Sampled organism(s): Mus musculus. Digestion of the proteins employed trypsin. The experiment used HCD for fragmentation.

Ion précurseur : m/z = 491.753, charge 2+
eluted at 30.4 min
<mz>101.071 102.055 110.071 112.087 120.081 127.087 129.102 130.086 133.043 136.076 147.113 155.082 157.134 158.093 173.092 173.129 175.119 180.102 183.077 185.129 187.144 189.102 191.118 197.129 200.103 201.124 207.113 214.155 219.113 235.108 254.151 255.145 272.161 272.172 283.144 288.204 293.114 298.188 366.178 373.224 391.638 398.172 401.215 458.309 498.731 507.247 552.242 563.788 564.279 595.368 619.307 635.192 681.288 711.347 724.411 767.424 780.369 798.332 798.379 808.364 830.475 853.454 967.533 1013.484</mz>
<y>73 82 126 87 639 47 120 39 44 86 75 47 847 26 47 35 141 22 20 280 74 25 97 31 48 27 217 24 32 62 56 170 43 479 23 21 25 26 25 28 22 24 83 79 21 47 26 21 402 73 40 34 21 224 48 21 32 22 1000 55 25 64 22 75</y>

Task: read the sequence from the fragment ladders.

In neutral form, the 2+ precursor at m/z 491.753 has a mass of 981.491 Da.

The y-ion series, read from the C-terminus, with a start of 19.018 (water plus a proton):
y1 175.119: +156.101 = R
y2 272.172: +97.053 = P
y3 401.215: +129.043 = tentatively E
y4 564.279: +163.064 = Y
y6 798.379: +234.100 = a gap that could be A + Y, or F + S, or H + P
Whole peptide (MH+) minus the last y ion: 184.12 = a gap that could be A + L/I

Series: b; read from: N-terminus; start: a proton (1.007):
b2 185.129: +184.122 = a gap that could be A + L/I
b3 272.161: +87.032 = S

Joining the ladders at b 272.161 and y 564.279: 147.07 = F

So far the sequence reads [184.122]SFY[129.043]PR, with masses in place of the unread parts.

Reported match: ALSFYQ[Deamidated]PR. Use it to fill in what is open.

- AL: calculated 184.121, observed 184.122
- Q[Deamidated]: calculated 129.043, observed 129.043
Its calculated mass is 981.492 Da, and the precursor gives 981.491.

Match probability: 99%
Peak assignments:
mz,ion
112.09,imm. R-NH3
120.08,imm. F
136.08,imm. Y
157.13,a(2)
158.09,y(1)-NH3
173.13,internal LS-CO
175.12,y(1)
185.13,b(2)
201.12,internal LS
207.11,internal SF-CO
235.11,internal SF
254.15,b(3)-H2O
255.15,y(2)-NH3
272.16,b(3)
272.17,y(2)
293.11,internal YQ[Deamidated]
398.17,internal SFY
401.22,y(3)
564.28,y(4)
780.37,y(6)-H2O
798.38,y(6)